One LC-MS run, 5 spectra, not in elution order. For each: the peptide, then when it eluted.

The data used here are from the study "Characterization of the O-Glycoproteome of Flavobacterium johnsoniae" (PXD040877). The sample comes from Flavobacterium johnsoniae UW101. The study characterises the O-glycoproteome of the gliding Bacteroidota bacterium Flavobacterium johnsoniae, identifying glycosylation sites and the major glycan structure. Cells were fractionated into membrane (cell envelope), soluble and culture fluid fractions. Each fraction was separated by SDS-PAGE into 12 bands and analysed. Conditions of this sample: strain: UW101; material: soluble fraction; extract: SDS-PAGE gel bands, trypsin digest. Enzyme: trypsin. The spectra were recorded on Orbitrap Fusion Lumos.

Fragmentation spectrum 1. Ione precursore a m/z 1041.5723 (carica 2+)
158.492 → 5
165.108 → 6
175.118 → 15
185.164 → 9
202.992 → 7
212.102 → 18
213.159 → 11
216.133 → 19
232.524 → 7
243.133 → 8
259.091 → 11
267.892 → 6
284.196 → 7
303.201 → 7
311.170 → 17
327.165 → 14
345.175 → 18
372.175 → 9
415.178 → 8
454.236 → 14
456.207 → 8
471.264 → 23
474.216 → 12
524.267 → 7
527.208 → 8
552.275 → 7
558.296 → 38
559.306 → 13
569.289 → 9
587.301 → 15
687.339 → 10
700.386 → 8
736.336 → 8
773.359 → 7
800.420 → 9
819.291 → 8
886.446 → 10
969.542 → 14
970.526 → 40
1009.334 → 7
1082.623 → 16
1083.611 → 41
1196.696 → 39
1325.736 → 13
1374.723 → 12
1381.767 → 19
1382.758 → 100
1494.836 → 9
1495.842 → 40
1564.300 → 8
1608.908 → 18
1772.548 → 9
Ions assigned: 175.118 -> y1, 216.133 -> b2, 243.133 -> EL internal, 259.091 -> EE internal, 284.196 -> LIG internal, 327.165 -> b3-18, 345.175 -> b3, 372.175 -> EEL internal, 454.236 -> y4-17, 456.207 -> b4-18, 471.264 -> y4, 474.216 -> b4, 558.296 -> y5, 559.306 -> a5, 569.289 -> b5-18, 587.301 -> b5, 687.339 -> y6, 700.386 -> b6, 800.420 -> y7, 886.446 -> b8, 970.526 -> y9, 1083.611 -> y10, 1196.696 -> y11, 1325.736 -> y12, 1382.758 -> y13, 1495.842 -> y14, 1608.908 -> y15
Leading candidate: SKEELIGEIIGLLQ[+0.9840]SPAQR, 99%
RT (min): 47.0

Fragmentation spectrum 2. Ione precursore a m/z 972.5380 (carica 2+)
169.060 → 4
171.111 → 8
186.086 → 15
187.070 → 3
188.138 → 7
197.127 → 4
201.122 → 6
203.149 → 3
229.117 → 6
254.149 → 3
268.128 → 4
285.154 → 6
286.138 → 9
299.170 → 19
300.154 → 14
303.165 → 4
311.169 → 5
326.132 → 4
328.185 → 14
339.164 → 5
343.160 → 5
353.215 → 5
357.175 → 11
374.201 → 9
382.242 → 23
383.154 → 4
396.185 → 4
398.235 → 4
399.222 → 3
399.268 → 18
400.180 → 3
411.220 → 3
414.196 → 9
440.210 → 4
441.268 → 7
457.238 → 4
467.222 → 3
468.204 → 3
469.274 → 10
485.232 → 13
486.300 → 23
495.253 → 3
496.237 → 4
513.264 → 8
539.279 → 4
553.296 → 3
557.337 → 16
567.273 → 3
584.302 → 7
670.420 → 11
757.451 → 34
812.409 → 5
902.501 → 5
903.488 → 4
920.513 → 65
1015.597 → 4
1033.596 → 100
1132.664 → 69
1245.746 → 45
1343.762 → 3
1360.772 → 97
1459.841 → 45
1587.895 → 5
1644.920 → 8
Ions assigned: 169.060 -> b2-18, 171.111 -> LG internal, 186.086 -> GQ internal, 187.070 -> b2, 197.127 -> PV internal, 201.122 -> SL internal, 203.149 -> y1, 229.117 -> DL internal, 285.154 -> GQV internal, 286.138 -> DLG internal, 299.170 -> LGQ internal, 300.154 -> b3, 328.185 -> VDL internal, 339.164 -> b4-18, 343.160 -> QVD internal, 357.175 -> b4, 382.242 -> y3-17, 398.235 -> LGQV internal, 399.268 -> y3, 400.180 -> GQVD internal, 414.196 -> DLGQ internal, 441.268 -> DLVI internal, 457.238 -> a5, 467.222 -> b5-18, 468.204 -> b5-17, 469.274 -> y4-17, 485.232 -> b5, 486.300 -> y4, 557.337 -> y5, 567.273 -> b6-17, 584.302 -> b6, 670.420 -> y6, 757.451 -> y7, 812.409 -> b8, 902.501 -> y8-18, 903.488 -> y8-17, 920.513 -> y8, 1033.596 -> y9, 1132.664 -> y10, 1245.746 -> y11, 1360.772 -> y12, 1459.841 -> y13, 1587.895 -> y14, 1644.920 -> y15
Leading candidate: ADLGQVDLVIYSLASPVR[+28.0313], 90%
RT (min): 49.6

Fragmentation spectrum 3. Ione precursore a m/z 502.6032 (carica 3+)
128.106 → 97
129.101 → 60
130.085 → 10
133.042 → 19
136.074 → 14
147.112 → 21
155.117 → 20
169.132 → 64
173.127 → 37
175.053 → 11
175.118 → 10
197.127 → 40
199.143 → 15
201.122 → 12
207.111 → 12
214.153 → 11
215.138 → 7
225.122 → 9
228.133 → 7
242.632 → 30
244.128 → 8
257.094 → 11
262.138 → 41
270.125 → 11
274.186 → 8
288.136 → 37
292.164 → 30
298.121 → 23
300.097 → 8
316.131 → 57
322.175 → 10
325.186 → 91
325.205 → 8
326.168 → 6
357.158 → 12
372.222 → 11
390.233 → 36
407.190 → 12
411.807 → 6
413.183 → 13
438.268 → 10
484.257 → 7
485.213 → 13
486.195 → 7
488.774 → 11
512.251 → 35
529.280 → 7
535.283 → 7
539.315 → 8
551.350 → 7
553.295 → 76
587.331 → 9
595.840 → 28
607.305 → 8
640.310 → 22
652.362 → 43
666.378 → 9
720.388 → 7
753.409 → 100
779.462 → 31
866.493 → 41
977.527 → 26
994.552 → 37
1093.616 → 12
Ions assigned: 128.106 -> a1, 129.101 -> y1-18, 130.085 -> y1-17, 133.042 -> imm C(cam), 136.074 -> imm Y, 147.112 -> y1, 169.132 -> PV-28 internal, 173.127 -> TV-28 internal, 197.127 -> PV internal, 201.122 -> TV internal, 215.138 -> IT internal, 228.133 -> VQ internal, 244.128 -> y2-18, 262.138 -> y2, 288.136 -> a2, 292.164 -> YK internal, 298.121 -> b2-18, 316.131 -> b2, 325.186 -> PVQ internal, 357.158 -> C[+57.0215]PV internal, 372.222 -> y3-18, 390.233 -> y3, 407.190 -> YKD internal, 413.183 -> b3, 438.268 -> PVQI internal, 484.257 -> a4, 485.213 -> C[+57.0215]PVQ internal, 488.774 -> y8-18^2, 512.251 -> b4, 535.283 -> y4-18, 539.315 -> PVQIT internal, 553.295 -> y4, 587.331 -> y10-17^2, 595.840 -> y10^2, 640.310 -> b5, 652.362 -> y5, 753.409 -> y6, 866.493 -> y7, 977.527 -> y8-17, 994.552 -> y8, 1093.616 -> y9
Leading candidate: [+42.0106]-IC[+57.0215]PVQITVYKDK, 90%
RT (min): 34.6

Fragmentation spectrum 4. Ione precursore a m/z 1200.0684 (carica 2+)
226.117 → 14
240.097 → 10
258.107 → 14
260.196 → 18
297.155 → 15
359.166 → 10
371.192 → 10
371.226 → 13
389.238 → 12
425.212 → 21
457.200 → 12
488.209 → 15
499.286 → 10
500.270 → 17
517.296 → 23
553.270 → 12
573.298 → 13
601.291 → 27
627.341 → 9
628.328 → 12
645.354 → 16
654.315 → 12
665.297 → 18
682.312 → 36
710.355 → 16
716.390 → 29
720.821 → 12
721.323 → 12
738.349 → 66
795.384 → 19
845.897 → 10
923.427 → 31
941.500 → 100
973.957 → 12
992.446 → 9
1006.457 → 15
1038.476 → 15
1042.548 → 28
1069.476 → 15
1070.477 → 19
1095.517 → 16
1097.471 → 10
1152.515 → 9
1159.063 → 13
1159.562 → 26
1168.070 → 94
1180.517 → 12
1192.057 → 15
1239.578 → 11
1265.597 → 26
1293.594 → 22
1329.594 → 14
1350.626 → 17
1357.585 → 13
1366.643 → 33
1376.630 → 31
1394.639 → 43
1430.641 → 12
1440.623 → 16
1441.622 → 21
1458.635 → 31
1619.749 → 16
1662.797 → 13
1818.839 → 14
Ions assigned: 226.117 -> PQ internal, 240.097 -> QE-18 internal, 258.107 -> QE internal, 260.196 -> y2, 297.155 -> PQA internal, 359.166 -> b3, 371.192 -> QEI internal, 371.226 -> y3-18, 389.238 -> y3, 425.212 -> PQAQ internal, 457.200 -> AQQE internal, 488.209 -> b4, 499.286 -> y4-18, 500.270 -> y4-17, 517.296 -> y4, 553.270 -> PQAQQ internal, 573.298 -> a5, 601.291 -> b5, 627.341 -> y5-18, 628.328 -> y5-17, 645.354 -> y5, 682.312 -> PQAQQE internal, 710.355 -> a6, 716.390 -> y6, 720.821 -> b12-18^2, 721.323 -> b6-17, 738.349 -> b6, 923.427 -> b8, 941.500 -> y8, 1042.548 -> y9, 1069.476 -> a9, 1070.477 -> b18^2, 1097.471 -> b9, 1168.070 -> precursor-64^2, 1180.517 -> b10-64, 1293.594 -> b11-64, 1329.594 -> a11, 1357.585 -> b11, 1394.639 -> b12-64, 1430.641 -> a12, 1440.623 -> b12-18, 1441.622 -> b12-17, 1458.635 -> b12, 1619.749 -> b14-64, 1818.839 -> b16-64
Leading candidate: SDRELHGQC[+71.0371]M[+15.9949]ITPQAQQEIK, 90%
RT (min): 23.5

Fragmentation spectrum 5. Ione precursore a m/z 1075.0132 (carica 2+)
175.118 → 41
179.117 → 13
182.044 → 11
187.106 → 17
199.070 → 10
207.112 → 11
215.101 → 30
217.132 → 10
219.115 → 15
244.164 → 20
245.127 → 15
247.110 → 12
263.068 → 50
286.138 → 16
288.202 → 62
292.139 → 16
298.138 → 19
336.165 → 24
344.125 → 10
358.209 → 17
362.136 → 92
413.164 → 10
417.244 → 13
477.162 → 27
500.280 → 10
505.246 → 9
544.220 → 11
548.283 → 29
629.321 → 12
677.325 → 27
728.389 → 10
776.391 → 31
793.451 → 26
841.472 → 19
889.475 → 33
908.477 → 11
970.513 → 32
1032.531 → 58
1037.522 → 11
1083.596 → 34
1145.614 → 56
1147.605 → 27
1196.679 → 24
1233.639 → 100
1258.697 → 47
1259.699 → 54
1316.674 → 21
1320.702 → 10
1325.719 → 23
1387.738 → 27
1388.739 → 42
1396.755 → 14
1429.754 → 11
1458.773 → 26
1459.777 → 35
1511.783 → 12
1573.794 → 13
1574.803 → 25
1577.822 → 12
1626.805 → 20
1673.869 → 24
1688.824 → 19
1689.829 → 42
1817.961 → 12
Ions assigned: 175.118 -> y1, 187.106 -> a2, 215.101 -> b2, 288.202 -> y2, 298.138 -> b3-64, 344.125 -> b3-18, 362.136 -> b3, 417.244 -> y3, 477.162 -> DM[+15.9949]VD internal, 548.283 -> y4, 677.325 -> y5, 776.391 -> y6, 889.475 -> y7, 1032.531 -> y8, 1145.614 -> y9, 1258.697 -> y10, 1259.699 -> y10 isotope, 1387.738 -> y11, 1388.739 -> y11 isotope, 1458.773 -> y12, 1459.777 -> y12 isotope, 1573.794 -> y13, 1688.824 -> y14
Leading candidate: VDM[+15.9949]VDDAELLE[+14.0157]LVEMEIR, 90%
RT (min): 51.8